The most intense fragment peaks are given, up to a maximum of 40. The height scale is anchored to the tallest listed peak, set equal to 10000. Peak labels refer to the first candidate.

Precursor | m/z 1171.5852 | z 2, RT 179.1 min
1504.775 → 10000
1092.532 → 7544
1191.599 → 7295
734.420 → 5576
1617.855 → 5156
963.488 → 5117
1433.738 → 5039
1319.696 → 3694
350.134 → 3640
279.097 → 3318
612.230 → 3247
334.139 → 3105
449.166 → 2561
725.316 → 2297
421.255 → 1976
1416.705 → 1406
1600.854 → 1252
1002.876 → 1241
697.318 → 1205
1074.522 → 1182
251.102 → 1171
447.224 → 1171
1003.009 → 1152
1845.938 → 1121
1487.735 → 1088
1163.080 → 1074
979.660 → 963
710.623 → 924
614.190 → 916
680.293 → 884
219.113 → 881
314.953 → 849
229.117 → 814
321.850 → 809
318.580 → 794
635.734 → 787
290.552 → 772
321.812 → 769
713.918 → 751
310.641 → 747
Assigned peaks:
m/z 421.255: y3 +VFR
m/z 734.420: y6 +ALE
m/z 963.488: y9 +GGD
m/z 1092.532: y10 +E
m/z 1191.599: y11 +V
m/z 1319.696: y12 +K
m/z 1433.738: y13 +N
m/z 1504.775: y14 +A
m/z 1617.855: y15 +I
m/z 279.097: b2 +YD
m/z 350.134: b3 +A
m/z 612.230: b5 +FD
m/z 725.316: b6 +I
m/z 1074.522: y10-H2O
m/z 1416.705: y13-NH3
m/z 1487.735: y14-NH3
m/z 251.102: a2
m/z 697.318: a6
m/z 1163.080: parent-NH3 2+
m/z 219.113: internal-AF
m/z 229.117: internal-DI
m/z 334.139: internal-DAF
m/z 447.224: internal-AFDI
m/z 449.166: internal-DAFD
Suggested sequence: YDAFDIIANKVEGGDALEVFR
Assignment confidence: very high
Competing matches: nothing close
Error: -1.4 ppm; Share of listed intensity explained: 84%; Bond coverage: 12 of 20; Protein's organism: Chlorobaculum tepidum; Measured neutral mass: 2341.156 Da; Termini: one end was not made by the enzyme; Order taken from the database: Y1-D2, F4-D5, G13-D15, A16-E18, V19-R21

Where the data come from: The sample derives from Chlorobaculum tepidum TLS. The sample: material: whole cell lysate; time: 40 hours post incubation. Enzyme: trypsin. The spectra were recorded with HCD fragmentation.